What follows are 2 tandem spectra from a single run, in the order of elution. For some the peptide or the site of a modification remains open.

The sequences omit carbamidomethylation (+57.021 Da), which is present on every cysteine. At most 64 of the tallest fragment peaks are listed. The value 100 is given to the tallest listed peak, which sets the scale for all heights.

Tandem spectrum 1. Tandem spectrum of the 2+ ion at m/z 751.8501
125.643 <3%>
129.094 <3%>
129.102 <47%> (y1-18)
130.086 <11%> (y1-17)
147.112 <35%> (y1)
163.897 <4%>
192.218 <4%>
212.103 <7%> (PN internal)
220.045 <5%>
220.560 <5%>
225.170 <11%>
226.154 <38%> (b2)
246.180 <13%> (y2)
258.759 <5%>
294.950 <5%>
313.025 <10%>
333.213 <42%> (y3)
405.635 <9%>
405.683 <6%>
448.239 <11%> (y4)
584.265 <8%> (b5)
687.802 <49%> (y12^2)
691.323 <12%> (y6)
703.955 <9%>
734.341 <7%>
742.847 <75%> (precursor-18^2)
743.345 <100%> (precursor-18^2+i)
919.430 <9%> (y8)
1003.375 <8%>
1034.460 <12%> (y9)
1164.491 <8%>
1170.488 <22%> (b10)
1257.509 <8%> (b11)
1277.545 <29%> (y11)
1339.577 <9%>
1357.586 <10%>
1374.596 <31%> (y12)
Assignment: KPNEDEVNQ[+0.9840]DSVK
Reliability: uncertain, 55%
Also possible: KPNEDEVN[+0.9840]QDSVK (uncertain, 40%)
Too few site-determining ions to place the modification firmly.

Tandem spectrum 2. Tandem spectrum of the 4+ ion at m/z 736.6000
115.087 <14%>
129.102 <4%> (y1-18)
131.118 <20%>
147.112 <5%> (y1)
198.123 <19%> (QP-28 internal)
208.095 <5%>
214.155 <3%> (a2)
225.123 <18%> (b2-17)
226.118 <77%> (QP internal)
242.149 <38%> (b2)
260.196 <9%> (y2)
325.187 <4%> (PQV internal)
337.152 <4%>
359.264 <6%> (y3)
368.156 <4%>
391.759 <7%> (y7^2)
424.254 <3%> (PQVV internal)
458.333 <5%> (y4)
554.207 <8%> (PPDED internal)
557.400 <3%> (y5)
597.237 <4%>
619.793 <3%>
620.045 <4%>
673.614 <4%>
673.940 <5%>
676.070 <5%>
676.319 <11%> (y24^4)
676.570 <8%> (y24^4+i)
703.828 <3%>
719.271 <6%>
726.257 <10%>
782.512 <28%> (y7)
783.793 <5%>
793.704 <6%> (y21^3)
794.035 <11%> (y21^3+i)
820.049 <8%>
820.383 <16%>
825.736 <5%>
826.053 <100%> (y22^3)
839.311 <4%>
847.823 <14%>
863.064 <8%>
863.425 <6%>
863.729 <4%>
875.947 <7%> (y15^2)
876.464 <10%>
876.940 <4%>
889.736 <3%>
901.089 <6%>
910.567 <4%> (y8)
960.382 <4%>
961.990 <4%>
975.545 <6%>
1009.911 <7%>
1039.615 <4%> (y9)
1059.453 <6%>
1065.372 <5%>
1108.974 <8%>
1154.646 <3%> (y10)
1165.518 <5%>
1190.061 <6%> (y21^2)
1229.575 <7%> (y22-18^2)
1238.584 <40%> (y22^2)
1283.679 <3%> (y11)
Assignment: IQPQ[+0.9840]PPDEDGDHSDKEDEQPQVVVLK
Reliability: favoured, 80%
Also possible: IQPQPPDEDGDHSDKEDEQPQVVVLK with an M+1 precursor (outside chance, 20%)
The 1 Da shift has two readings: isotope or deamidation.

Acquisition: Material from Homo sapiens was analysed. Enzymatic digestion was performed using trypsin. Fragmentation | HCD.